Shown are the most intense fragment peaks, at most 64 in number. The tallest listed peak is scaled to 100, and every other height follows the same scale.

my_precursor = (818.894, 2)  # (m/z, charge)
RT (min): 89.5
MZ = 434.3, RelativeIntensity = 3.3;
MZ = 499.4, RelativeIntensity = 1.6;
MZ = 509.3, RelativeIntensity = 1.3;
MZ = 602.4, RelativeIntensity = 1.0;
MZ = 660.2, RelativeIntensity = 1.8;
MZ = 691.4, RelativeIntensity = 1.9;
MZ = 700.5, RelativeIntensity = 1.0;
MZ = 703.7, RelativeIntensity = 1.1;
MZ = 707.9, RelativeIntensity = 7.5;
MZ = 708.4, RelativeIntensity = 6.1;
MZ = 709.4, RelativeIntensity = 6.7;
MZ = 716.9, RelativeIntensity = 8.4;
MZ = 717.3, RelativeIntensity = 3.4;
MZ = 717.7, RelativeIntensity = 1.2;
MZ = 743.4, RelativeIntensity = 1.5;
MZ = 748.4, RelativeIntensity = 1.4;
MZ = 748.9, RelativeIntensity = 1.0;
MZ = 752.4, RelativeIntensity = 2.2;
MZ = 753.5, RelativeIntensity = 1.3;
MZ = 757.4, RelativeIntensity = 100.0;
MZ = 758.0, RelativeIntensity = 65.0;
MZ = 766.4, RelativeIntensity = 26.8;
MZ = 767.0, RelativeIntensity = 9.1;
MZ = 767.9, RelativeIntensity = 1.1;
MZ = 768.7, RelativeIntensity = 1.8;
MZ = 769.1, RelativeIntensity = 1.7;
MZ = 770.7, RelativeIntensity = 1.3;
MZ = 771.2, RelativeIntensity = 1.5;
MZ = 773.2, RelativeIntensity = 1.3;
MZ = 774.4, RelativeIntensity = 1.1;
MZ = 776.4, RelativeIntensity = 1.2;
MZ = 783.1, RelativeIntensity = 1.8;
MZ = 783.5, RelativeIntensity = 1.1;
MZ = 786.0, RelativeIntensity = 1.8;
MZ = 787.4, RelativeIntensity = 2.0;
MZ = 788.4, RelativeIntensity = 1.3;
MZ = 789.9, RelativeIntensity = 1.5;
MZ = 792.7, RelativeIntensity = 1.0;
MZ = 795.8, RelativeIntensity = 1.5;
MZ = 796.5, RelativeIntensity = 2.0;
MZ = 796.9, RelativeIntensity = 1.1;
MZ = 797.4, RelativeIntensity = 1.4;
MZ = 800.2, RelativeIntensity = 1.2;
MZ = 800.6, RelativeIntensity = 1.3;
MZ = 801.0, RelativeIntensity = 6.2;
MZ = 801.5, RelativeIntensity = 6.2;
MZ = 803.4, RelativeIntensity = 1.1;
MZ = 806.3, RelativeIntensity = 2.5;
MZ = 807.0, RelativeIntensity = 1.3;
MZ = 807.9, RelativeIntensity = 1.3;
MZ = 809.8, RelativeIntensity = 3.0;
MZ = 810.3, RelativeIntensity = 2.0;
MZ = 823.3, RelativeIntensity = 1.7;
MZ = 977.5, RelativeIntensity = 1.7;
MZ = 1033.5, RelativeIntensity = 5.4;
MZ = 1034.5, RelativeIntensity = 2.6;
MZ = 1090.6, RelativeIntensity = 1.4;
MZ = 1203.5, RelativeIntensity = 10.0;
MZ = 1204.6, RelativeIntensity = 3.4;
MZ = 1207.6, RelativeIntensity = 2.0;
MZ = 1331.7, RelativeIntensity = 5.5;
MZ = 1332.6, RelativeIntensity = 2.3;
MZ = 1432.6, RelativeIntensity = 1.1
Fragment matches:
- y(4), 434.3
- y(7) +LGL, 717.3
- y(11), 1207.6
- b(9), 1033.5
- b(11) +GL, 1203.5
- b(12) +Q, 1331.7
- b(7)-NH3, 806.3
- precursor-H2O²⁺, 809.8
- b(9) iso1, 1034.5
- b(11) iso1, 1204.6
- b(12) iso1, 1332.6
Likeliest peptide: NPAFDDYPLGLQTVS
Match confidence: 0.90
Molecular formula: C74H109N17O25 | Monoisotopic mass: 1635.7781 Da | Share of listed intensity explained: 13% | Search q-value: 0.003 | Protein's organism: Homo sapiens | Neutral mass: 1635.773 Da

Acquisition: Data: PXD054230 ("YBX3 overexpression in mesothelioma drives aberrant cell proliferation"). Taxon: Homo sapiens. Peptides were produced with trypsin as the protease. The instrument in this experiment was Orbitrap Fusion Lumos; ions were fragmented by CID. The fragment scans are low resolution (about ±0.5 m/z).